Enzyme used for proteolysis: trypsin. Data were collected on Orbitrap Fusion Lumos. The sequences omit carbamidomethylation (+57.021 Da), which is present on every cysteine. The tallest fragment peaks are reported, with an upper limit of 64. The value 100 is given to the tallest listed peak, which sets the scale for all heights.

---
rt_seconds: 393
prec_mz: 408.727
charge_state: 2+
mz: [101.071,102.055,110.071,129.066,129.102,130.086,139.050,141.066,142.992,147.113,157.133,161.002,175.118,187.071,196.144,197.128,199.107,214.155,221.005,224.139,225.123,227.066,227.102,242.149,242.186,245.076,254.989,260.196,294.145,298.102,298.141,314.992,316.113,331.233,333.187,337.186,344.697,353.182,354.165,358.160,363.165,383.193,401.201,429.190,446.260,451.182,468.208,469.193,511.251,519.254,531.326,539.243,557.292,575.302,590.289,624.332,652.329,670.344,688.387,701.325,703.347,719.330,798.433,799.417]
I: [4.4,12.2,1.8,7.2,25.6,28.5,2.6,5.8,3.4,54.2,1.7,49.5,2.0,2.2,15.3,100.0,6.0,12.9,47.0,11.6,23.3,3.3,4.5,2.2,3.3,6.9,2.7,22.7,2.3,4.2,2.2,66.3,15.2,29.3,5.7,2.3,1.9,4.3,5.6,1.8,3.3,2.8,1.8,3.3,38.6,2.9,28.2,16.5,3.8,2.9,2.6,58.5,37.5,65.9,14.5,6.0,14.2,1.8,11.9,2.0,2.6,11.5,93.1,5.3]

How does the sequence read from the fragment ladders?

The precursor is at m/z 408.727, its charge is 2+, and its neutral mass is 815.439 Da.

Starting from water plus a proton (19.018), the y series reads from the C-terminus:
y1 147.113: +128.095 = K
y2 260.196: +113.083 = L/I
y3 331.233: +71.037 = A
y4 446.260: +115.027 = D
y5 575.302: +129.042 = E
y6 688.387: +113.085 = L/I
Remainder from the last y ion to MH+: 128.06 = Q

b series, reading in from the N-terminus, initial value a proton (1.007):
b2 242.149: +241.142 = a gap that may be L/I + Q (this step gives no order)
b ion 670.344: +428.195 = an unassigned stretch
What is left from the last b ion to MH+ less water: 128.09 = K

The spectrum matches QLEDALK, whose calculated mass is 815.439 Da. The steps do not tell L from I, so the letters chosen there are not shown by the ladders.

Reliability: 0.99
Annotation: y1 (147.113) | y2 (260.196) | y3 (331.233) | y4 (446.260) | y5 (575.302) | y6 (688.387) | y6^2 (344.697) | b2 (242.149) | b6 (670.344) | y1-H2O (129.102) | y1-NH3 (130.086) | y2-H2O (242.186) | y5-H2O (557.292) | b2-H2O (224.139) | b2-NH3 (225.123) | b3-H2O (353.182) | b3-NH3 (354.165) | b4-H2O (468.208) | b4-NH3 (469.193) | b5-H2O (539.243) | b6-H2O (652.329) | a1 (101.071) | a2 (214.155) | internal-DA (187.071) | internal-ED-H2O (227.066) | internal-ED (245.076) | internal-EDA-H2O (298.102) | internal-EDA (316.113) | internal-LED (358.160) | immonium E (102.055)